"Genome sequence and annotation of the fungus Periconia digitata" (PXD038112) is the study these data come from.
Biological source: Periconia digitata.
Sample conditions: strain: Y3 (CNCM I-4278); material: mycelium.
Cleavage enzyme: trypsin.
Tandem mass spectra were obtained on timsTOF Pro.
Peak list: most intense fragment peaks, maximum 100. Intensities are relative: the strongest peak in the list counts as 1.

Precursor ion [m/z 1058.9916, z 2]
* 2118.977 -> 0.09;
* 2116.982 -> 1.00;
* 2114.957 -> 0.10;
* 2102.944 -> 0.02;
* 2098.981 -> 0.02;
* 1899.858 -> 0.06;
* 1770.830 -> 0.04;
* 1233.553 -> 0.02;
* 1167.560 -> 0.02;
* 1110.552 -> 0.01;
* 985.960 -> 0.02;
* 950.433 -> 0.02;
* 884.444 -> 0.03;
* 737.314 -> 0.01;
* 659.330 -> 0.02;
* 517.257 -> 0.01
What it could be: {"THGAAPSDNVGPEPQAAGIEAQ": "good, 90%"}
Mods: none; Theoretical neutral mass: 2115.9821 Da; Precursor error: -6.4 ppm; Explained intensity: 85%; Bonds covered: 9 of 21; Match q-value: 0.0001; Taxon: Periconia digitata; Termini: one end was not made by the enzyme; Order not fixed by the main ion series: T1-D8, N9-V10, P12-E13, P14-Q15, G18-I19
Marked peaks:
ion	m/z
y5	517.257
y7	659.330
y9	884.444
y11	1110.552
y12	1167.560
b8	737.314
b10	950.433
b13	1233.553
b19	1770.830
b20	1899.858
b21(2+)	985.960
precursor	2116.982